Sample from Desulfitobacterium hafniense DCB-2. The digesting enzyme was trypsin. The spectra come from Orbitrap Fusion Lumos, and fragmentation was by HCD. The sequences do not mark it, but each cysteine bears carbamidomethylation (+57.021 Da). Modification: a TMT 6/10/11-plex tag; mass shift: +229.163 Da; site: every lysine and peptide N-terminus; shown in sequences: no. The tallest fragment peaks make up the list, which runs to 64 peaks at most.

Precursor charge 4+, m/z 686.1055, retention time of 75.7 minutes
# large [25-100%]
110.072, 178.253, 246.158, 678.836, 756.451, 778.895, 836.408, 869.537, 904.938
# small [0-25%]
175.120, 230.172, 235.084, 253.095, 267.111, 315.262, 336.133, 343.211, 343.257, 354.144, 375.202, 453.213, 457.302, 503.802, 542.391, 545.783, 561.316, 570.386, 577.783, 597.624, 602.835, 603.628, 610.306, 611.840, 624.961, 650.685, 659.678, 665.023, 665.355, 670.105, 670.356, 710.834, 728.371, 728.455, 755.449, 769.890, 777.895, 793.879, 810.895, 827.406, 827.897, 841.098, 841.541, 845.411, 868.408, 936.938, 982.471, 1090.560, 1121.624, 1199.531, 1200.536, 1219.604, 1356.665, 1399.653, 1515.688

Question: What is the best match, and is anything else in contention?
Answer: LNLDAIHDTVHEM[Oxidation]CKDEAR [secure]

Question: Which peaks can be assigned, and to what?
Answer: 110.072 (immonium H) | 175.120 (y1) | 230.172 (tag ion) | 246.158 (y2) | 253.095 (HD internal) | 267.111 (HE internal) | 315.262 (a1) | 336.133 (HDT-H2O internal) | 343.257 (b1) | 354.144 (HDT internal) | 375.202 (y3) | 453.213 (HDTV internal) | 457.302 (b2) | 503.802 (b7++) | 542.391 (a3) | 545.783 (y7-CH4SO++) | 561.316 (b8++) | 570.386 (b3) | 577.783 (y7++) | 602.835 (b9-H2O++) | 611.840 (b9++) | 624.961 (y13+++) | 670.105 (precursor-CH4SO++++) | 670.356 (precursor-CH4SO++++ isotope) | 678.836 (y9-CH4SO++) | 710.834 (y9++) | 728.455 (a5) | 756.451 (b5) | 778.895 (y11-CH4SO++) | 810.895 (y11++) | 836.408 (y12-CH4SO++) | 841.541 (a6) | 868.408 (y12++) | 869.537 (b6) | 904.938 (y13-CH4SO++) | 936.938 (y13++) | 1090.560 (y7-CH4SO) | 1121.624 (b8) | 1219.604 (y8-CH4SO) | 1356.665 (y9-CH4SO)